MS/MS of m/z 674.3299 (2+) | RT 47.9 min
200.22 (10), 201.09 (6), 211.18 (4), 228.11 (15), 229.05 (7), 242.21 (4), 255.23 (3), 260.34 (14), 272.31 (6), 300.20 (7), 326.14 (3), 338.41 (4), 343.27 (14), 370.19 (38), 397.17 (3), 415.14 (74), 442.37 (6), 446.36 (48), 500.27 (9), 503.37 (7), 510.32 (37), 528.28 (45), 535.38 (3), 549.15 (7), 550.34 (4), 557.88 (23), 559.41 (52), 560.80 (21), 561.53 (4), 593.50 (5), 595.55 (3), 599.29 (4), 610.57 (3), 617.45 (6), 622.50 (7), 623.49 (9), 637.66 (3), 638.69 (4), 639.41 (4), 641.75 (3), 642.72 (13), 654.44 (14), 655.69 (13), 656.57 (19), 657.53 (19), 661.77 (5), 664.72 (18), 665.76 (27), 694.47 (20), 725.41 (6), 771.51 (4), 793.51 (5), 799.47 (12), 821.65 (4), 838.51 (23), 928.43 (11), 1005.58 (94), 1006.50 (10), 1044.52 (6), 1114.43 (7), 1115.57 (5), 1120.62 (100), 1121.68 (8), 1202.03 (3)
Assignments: 338.41: y2 +YR, 510.32: y4 +N(deam)G, 623.49: y5 +I, 694.47: y6 +A, 793.51: y7 +V, 1005.58: y9 +PD, 503.37: y9^2+, 1120.62: y10 +D, 560.80: y10^2+, 617.45: y11^2+ +I, 228.11: b2 +NI, 343.27: b3 +D, 654.44: b6 +PDV, 725.41: b7 +A, 838.51: b8 +I, 211.18: b2-17, 326.14: b3-17, 200.22: a2, 1006.50: y9 isotope, 1121.68: y10 isotope
Candidate peptides:
- NIDPDVAIN(deam)GYR, 0.95
Molecular formula: C58H90N16O21 | Theoretical neutral mass: 1346.6466 Da | Precursor mass error: -1.0 ppm | Share of listed intensity explained: 42% | Order not fixed by the main ion series: P4-D5, N9-G10, Y11-R12

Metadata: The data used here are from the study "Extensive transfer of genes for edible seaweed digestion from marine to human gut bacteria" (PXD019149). The analysed material came from Bacteroides thetaiotaomicron. Sample details: strain: 3731. enzyme=trypsin. Tandem mass spectra were obtained on LTQ Orbitrap Classic by means of CID fragmentation. Expect fragment mass errors of up to 0.5 m/z.